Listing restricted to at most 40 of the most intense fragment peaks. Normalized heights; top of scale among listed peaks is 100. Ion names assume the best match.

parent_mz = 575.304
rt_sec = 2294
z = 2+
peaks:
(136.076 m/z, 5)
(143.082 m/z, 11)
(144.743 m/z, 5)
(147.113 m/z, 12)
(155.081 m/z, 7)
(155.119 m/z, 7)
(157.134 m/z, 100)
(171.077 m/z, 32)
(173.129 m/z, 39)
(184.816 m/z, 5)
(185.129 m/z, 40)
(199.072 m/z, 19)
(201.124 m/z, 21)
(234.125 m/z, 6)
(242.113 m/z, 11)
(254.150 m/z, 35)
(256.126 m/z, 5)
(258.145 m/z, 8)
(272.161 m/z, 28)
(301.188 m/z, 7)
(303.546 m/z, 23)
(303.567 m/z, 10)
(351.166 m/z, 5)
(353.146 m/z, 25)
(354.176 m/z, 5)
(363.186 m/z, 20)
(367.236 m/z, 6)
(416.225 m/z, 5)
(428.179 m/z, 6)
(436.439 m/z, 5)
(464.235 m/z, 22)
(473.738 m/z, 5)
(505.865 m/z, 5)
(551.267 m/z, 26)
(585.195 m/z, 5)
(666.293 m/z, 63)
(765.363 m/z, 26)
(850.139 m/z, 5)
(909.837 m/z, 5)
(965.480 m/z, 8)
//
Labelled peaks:
m/z 147.113: y1
m/z 363.186: y3
m/z 464.235: y4
m/z 551.267: y5
m/z 666.293: y6
m/z 765.363: y7
m/z 965.480: y9
m/z 185.129: b2
m/z 272.161: b3
m/z 258.145: y2-H2O
m/z 254.150: b3-H2O
m/z 367.236: b4-H2O
m/z 157.134: a2
m/z 173.129: int(LS-CO)
m/z 201.124: int(LS)
Candidate: ALSLVDSTSEK (0.99)
PTMs: none; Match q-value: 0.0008; Taxon: Equus caballus; Measured neutral mass: 1148.593 Da

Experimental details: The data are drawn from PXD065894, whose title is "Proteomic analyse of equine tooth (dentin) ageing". The sample is from Equus caballus. Experimental condition: material: dentin. Peptides were generated by digestion with trypsin. The data come from Q Exactive HF.